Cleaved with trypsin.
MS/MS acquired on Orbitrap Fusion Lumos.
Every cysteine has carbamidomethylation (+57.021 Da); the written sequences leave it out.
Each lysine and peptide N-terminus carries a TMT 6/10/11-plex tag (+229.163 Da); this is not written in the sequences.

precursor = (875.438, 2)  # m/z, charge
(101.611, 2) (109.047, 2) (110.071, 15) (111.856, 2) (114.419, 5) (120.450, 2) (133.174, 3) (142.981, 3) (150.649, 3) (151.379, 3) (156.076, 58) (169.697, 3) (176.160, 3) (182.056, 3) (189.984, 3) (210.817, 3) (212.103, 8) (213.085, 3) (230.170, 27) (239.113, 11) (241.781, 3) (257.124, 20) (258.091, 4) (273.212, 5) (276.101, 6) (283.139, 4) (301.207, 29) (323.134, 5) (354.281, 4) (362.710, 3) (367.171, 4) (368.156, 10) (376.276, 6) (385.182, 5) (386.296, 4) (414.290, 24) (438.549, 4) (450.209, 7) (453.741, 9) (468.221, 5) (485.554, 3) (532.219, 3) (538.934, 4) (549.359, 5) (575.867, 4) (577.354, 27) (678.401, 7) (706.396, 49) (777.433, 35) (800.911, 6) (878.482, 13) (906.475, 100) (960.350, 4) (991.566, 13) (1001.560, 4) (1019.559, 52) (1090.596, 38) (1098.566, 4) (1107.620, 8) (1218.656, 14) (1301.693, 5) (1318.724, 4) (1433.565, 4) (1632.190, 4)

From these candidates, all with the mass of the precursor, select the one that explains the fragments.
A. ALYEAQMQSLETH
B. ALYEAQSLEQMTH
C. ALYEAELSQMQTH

The answer is C.

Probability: 0.99
Explained peaks: 156.076 [y1] | 257.124 [y2] | 385.182 [y3] | 301.207 [b1] | 414.290 [b2] | 577.354 [b3] | 706.396 [b4] | 777.433 [b5] | 906.475 [b6] | 1019.559 [b7] | 239.113 [y2-H2O] | 367.171 [y3-H2O] | 368.156 [y3-NH3] | 273.212 [a1] | 386.296 [a2] | 549.359 [a3] | 678.401 [a4] | 878.482 [a6] | 991.566 [a7] | 110.071 [immonium H] | 230.170 [tag ion]